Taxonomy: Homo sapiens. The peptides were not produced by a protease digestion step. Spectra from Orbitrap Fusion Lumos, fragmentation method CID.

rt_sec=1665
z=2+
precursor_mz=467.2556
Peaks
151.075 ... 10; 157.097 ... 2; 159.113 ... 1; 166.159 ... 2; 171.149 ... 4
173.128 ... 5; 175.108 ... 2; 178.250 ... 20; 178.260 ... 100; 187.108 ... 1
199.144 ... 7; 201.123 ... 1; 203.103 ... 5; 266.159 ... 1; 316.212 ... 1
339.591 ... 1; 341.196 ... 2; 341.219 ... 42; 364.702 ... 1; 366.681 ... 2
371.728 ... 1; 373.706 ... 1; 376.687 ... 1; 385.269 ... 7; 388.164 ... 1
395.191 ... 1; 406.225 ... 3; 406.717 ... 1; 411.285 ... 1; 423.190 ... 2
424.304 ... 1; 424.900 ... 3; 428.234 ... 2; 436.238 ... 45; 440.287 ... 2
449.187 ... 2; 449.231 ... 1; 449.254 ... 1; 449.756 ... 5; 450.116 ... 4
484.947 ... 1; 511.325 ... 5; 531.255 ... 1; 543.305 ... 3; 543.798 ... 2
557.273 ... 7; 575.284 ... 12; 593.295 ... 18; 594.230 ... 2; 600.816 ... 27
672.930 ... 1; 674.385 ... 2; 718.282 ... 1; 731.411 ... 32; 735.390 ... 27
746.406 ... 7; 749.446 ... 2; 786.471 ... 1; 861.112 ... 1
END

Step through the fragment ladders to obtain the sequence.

The neutral mass calculated from the precursor m/z 467.2556 and charge 2+ is 932.497 Da.

Take water plus a proton (19.018) as the start and read the y series from the C-terminus:
y(n) 341.219: +322.201 = unidentified residues
y(n) 440.287: +99.068 = V
y(n) 511.325: +71.038 = A
y(n) 674.385: +163.060 = Y
y(n) 731.411: +57.026 = G
The last y ion falls 202.09 short of MH+, which corresponds to a gap (could be A + M, or C + V, or T + T, in either order)

We read the b series from the N-terminus, starting from a proton (1.007):
b2 203.103: +202.096 = a gap (could be A + M, or C + V, or T + T, in either order)
b4 423.190: +220.087 = a gap (could be G + Y, in either order)
b6 593.295: +170.105 = a gap (could be A + V, or G + L/I, in either order)
MH+ less water exceeds the last b ion by 322.20, corresponding to unidentified residues

So far the sequence reads <gap 202.096>GYAV<gap 322.201>, with masses in place of the unread parts.

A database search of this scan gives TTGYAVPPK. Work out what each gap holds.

- TT: calculated 202.095, observed 202.096
- PPK: calculated 322.200, observed 322.201
Total: 932.497 Da calculated, 932.497 Da from the precursor.

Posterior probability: 99%
Assigned peaks:
y3 +PPK 341.219
y4 +V 440.287
y5 +A 511.325
y6 +Y 674.385
y7 +G 731.411
b2 +TT 203.103
b4 +GY 423.190
b6 +AV 593.295
b6-H2O 575.284
a2 175.108
a4 395.191